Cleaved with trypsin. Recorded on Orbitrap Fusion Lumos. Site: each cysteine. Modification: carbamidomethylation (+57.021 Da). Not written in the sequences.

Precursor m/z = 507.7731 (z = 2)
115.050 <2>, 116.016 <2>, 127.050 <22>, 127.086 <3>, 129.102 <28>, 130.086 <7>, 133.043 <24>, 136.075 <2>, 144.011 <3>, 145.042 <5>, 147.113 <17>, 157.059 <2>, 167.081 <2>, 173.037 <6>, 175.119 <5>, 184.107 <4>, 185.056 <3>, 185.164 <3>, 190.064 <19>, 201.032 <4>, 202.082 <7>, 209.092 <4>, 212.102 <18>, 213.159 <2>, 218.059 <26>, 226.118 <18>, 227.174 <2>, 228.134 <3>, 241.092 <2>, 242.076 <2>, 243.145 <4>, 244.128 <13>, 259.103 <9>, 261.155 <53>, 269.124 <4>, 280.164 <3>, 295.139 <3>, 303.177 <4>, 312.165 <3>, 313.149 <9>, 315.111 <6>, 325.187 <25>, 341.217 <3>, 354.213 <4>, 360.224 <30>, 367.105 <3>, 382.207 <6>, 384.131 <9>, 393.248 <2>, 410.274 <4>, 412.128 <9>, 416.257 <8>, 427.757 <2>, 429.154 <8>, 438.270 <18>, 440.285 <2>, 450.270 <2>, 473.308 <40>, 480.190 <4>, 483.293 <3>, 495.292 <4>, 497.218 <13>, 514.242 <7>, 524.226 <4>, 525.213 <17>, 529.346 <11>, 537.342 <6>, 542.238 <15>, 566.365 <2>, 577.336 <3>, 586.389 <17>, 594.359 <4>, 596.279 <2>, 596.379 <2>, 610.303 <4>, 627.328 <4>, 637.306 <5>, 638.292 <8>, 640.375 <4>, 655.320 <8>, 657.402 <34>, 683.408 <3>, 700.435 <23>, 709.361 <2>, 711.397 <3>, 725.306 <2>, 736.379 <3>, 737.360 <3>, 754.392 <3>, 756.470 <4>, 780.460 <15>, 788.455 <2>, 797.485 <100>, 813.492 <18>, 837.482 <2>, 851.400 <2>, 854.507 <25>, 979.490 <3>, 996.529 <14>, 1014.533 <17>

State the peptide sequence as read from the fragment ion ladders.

Given a precursor m/z of 507.7731 and a charge of 2+, the neutral mass equals 1013.532 Da.

y series, read from the C-terminus, beginning at water plus a proton (19.018):
y1 147.113: +128.095 = K
y2 261.155: +114.042 = N
y3 360.224: +99.069 = V
y4 473.308: +113.084 = L/I
y5 586.389: +113.081 = L/I
y6 700.435: +114.046 = N
y7 797.485: +97.050 = P
y8 854.507: +57.022 = G
Remaining mass between the last y ion and MH+: 160.03 = C(+57.02)

b ladder (N-terminus first), start = proton (1.007):
b2 218.059: +217.052 = a mass that would fit C(+57.02) + G
b3 315.111: +97.052 = P
b4 429.154: +114.043 = N
b5 542.238: +113.084 = L/I
b6 655.320: +113.082 = L/I
b7 754.392: +99.072 = V
How far from the last b ion to MH+ minus water? 242.14 = a mass that would fit E + L/I, or K + N

The match is CGPNILVNK (calculated mass 1013.533 Da). Telling L from I takes more than these masses.

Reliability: 99%
Peaks accounted for:
y1-H2O 129.102
y1-NH3 130.086
a1 133.043
y1 147.113
internal PN-CO 184.107
internal LV-CO 185.164
a2 190.064
internal PN 212.102
internal LV 213.159
b2 218.059
internal IL 227.174
internal NI 228.134
y2-H2O 243.145
y2-NH3 244.128
y2 261.155
internal GPN 269.124
b3 315.111
internal PNI 325.187
internal NIL 341.217
y3 360.224
internal GPNI 382.207
b4-NH3 412.128
y8++ 427.757
b4 429.154
internal PNIL 438.270
internal NILV 440.285
y4 473.308
a5 514.242
b5-H2O 524.226
b5-NH3 525.213
internal PNILV 537.342
b5 542.238
y5 586.389
a6 627.328
b6-H2O 637.306
b6-NH3 638.292
b6 655.320
y6-NH3 683.408
y6 700.435
b7-H2O 736.379
b7-NH3 737.360
b7 754.392
y7-NH3 780.460
y7 797.485
y8-NH3 837.482
b8-NH3 851.400
y8 854.507
precursor 1014.533